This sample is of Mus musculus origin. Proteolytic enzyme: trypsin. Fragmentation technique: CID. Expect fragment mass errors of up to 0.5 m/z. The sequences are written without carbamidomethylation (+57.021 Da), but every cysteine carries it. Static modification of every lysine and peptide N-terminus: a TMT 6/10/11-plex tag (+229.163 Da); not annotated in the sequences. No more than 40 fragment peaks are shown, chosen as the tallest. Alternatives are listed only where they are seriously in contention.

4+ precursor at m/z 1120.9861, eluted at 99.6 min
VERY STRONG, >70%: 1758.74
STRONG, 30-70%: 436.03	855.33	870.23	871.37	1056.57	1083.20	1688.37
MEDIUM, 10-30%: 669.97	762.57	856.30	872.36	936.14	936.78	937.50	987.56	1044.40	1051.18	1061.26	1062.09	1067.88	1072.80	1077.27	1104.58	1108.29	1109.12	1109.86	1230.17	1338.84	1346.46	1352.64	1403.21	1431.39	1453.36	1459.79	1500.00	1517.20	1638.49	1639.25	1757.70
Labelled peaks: 870.23 (y8) | 436.03 (y8^2+) | 1051.18 (y9) | 1108.29 (y10) | 669.97 (b4) | 1077.27 (b7) | 762.57 (b11^2+) | 855.33 (b14^2+) | 936.78 (b15^2+) | 1044.40 (b17^2+) | 1757.70 (b30-98^2+) | 1109.12 (y10 iso1)
Top candidate: HTSDYEDTDTEGGAYTDQELDETLNDEVGT[+79.9663]PPESAITR
Estimated confidence: moderate
Lower-ranked matches: HTSDYEDTDTEGGAYTDQELDET[+79.9663]LNDEVGTPPESAITR, very weak
The fragments leave the site open.
Observed mass: 4479.915 Da